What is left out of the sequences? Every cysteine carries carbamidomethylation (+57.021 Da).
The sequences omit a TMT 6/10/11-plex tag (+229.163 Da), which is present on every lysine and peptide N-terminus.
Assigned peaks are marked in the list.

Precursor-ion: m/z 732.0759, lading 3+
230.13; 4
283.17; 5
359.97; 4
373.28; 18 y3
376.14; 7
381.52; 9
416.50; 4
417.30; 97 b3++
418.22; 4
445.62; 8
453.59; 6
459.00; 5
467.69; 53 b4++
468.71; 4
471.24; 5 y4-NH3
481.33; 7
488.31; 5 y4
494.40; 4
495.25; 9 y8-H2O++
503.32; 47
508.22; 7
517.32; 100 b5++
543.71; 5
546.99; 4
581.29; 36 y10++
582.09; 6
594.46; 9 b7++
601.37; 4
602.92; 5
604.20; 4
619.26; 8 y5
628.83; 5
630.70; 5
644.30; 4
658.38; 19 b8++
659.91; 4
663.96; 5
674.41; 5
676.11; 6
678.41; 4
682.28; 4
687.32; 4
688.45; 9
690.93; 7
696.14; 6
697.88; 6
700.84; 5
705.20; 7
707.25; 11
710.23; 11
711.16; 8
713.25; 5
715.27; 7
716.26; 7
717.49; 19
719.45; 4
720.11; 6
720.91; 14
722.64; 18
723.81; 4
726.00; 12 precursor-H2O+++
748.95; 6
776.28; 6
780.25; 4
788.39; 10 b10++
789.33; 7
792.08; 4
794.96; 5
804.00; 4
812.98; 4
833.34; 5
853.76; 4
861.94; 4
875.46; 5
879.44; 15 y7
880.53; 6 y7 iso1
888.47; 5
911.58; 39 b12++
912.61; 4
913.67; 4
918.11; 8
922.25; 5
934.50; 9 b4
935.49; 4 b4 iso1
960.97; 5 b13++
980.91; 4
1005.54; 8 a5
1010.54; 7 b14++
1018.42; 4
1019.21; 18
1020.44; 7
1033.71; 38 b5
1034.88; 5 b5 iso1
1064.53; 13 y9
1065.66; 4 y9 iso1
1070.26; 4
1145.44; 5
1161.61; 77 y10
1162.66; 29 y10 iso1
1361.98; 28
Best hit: KMDTVPGQFLMDVVR
Conf.: 0.99
Not ruled out: none
Modifications: only the fixed ones | Theoretical neutral mass: 2193.2056 Da | Mass error: +0.1 ppm | Backbone bonds with an ion: 11 of 14 | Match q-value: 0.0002 | Source protein: DOCK family protein (PAPYR_8545, A0ABQ8UEL1) | Position in protein: 77-91 | Order taken from the database: K1-D3, F9-L10

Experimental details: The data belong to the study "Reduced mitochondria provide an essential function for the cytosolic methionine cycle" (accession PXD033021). Taxon: Paratrimastix pyriformis. Experimental condition: material: cells; tmt channels: differential centrifugation subcellular fractions (LOPIT). Proteins were proteolysed with trypsin. The mass spectrometer used was Orbitrap Fusion, with CID as the fragmentation method. The fragment scans are low resolution (about ±0.5 m/z).